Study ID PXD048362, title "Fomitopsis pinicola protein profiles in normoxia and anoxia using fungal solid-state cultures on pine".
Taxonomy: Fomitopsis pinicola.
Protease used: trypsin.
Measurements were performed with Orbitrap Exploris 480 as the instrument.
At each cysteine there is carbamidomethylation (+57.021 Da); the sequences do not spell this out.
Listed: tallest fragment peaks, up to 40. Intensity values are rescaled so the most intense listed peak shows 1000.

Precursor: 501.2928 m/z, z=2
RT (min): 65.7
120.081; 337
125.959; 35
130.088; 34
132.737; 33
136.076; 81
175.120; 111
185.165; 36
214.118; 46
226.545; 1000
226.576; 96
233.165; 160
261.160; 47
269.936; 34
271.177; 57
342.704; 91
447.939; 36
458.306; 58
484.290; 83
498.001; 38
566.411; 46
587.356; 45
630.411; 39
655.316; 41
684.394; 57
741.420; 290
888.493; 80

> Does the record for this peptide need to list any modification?
No modification to report.

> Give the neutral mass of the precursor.
The calculation (m/z − 1.00728) × 2 returns 1000.571 Da.

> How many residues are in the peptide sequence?
Residue count: 9.

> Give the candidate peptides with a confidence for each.
IFGPEILGR
Confidence: 99%

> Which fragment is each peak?
175.120,y1
458.306,y4
587.356,y5
684.394,y6
342.704,y6 2+
741.420,y7
888.493,y8
261.160,b2
233.165,a2
120.081,F immonium